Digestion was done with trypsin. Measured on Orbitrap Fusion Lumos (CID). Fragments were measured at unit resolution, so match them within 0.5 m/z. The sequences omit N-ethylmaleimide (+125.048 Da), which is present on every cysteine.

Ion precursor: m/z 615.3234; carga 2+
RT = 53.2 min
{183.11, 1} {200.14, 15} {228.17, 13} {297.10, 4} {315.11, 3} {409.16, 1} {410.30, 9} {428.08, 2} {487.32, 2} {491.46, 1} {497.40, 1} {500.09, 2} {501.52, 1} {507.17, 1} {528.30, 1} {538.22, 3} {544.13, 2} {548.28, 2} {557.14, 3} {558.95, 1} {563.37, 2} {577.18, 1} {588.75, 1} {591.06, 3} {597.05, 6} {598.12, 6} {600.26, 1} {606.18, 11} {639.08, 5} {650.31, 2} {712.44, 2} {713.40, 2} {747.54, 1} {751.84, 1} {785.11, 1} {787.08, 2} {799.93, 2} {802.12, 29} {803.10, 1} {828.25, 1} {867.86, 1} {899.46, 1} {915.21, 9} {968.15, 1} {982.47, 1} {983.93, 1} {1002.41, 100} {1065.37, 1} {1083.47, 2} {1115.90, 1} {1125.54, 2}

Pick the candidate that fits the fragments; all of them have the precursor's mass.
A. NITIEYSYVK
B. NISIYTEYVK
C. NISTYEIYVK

B fits best.

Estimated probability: 99%
Peak assignments:
1002.41: y8
802.12: y6
200.14: a2
228.17: b2 or y2-H2O
606.18: p-H2O^2+
410.30: b4-H2O
915.21: y7
639.08: y5
297.10: b3-H2O
591.06: b5
538.22: y4
315.11: b3
563.37: a5
428.08: b4
803.10: y6 M+1